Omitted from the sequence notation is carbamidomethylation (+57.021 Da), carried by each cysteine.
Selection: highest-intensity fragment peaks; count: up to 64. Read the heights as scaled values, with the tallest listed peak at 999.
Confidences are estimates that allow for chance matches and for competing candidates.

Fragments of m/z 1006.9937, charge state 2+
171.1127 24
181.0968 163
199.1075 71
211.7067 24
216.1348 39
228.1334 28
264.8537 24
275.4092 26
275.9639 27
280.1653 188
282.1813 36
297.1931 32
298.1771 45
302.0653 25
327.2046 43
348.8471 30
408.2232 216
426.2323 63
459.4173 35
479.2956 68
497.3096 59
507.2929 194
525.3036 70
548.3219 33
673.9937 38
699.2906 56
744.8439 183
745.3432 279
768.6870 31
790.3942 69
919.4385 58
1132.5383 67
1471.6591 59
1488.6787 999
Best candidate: AGVPTVPGSDGGVESVEEAQK 0.90
Theoretical neutral mass: 2011.9698 Da
Mass error: +1.5 ppm
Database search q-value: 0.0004
Neutral mass: 2011.973 Da
Order taken from the database: A1-V3, P4-T5, P7-D10, G11-V13, S15-K21
Ion assignments:
| m/z | ion |
|---|---|
| 171.1127 | int. PT-CO |
| 181.0968 | int. PT-H2O |
| 199.1075 | int. PT |
| 228.1334 | b3 |
| 280.1653 | int. VPT-H2O |
| 298.1771 | int. VPT |
| 408.2232 | b5-H2O |
| 426.2323 | b5 |
| 497.3096 | a6 |
| 507.2929 | b6-H2O |
| 525.3036 | b6 |
| 744.8439 | y15(2+) |
| 745.3432 | y15(2+) isotope |
| 790.3942 | y7 |
| 919.4385 | y8 |
| 1132.5383 | y11 |
| 1471.6591 | y15-NH3 |
| 1488.6787 | y15 |

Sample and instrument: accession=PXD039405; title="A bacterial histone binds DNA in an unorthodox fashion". Cleavage enzyme: trypsin. Ion dissociation was performed by HCD.